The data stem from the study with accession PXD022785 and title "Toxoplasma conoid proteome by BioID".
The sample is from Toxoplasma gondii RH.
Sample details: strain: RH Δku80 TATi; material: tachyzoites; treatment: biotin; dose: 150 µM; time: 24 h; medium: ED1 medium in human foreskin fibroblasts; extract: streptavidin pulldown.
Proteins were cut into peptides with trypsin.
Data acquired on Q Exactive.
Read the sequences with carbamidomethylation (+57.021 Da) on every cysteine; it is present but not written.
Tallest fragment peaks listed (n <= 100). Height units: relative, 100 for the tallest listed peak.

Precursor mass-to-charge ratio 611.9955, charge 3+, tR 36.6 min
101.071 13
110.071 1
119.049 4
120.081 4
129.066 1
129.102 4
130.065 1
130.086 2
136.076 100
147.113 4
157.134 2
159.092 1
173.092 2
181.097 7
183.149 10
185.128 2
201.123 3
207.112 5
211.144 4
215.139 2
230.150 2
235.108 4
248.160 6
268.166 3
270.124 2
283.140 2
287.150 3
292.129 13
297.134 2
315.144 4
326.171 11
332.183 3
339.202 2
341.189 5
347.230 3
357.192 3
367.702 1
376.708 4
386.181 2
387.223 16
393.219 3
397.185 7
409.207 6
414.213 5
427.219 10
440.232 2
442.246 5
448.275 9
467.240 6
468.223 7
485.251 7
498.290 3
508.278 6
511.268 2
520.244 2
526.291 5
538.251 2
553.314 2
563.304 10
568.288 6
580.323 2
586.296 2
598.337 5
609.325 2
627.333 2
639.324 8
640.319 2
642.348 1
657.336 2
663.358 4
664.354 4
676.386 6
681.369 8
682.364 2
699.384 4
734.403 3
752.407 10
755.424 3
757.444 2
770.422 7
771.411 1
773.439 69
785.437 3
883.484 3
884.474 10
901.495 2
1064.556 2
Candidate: QWVAITAYQPIDTVTK
Estimated probability: 0.99
Lower-ranked matches: none found
Mods: none | Formula: C85H132N20O25 | Calculated monoisotopic mass: 1832.9672 Da | Precursor mass error: -1.4 ppm | Matched intensity: 79% | Bonds covered: 14 of 15 | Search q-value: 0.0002 | Protein match: Alveolin domain containing intermediate filament IMC1 (BN1205_024030, A0A0F7V263) | Taxon: Toxoplasma gondii | Measured neutral mass: 1832.965 Da | Residues the ladder does not order: Q1-W2
Annotation:
a1: 101.071
y1-H2O: 129.102
y1-NH3: 130.086
imm. Y: 136.076
y1: 147.113
int. AI-CO: 157.134
imm. W: 159.092
int. TA: 173.092
int. PI-CO: 183.149
int. AI: 185.128
int. TV: 201.123
int. AY-CO: 207.112
int. PI: 211.144
int. IT: 215.139
y2-H2O: 230.150
int. AY: 235.108
y2: 248.160
a2: 287.150
int. YQ: 292.129
b2-H2O: 297.134
b2: 315.144
int. PID: 326.171
int. QPI: 339.202
y3: 347.230
int. WVA: 357.192
y7++: 387.223
b3-NH3: 397.185
b3: 414.213
int. PIDT: 427.219
y8-H2O++: 442.246
y4: 448.275
b4-H2O: 467.240
b4-NH3: 468.223
b4: 485.251
y5: 563.304
b5-H2O: 580.323
b5: 598.337
int. PIDTVT: 627.333
y6: 676.386
b6-H2O: 681.369
b6-NH3: 682.364
b6: 699.384
b7-H2O: 752.407
y7-H2O: 755.424
b7: 770.422
y7: 773.439
y8-H2O: 883.484
y8-NH3: 884.474
y8: 901.495
y9: 1064.556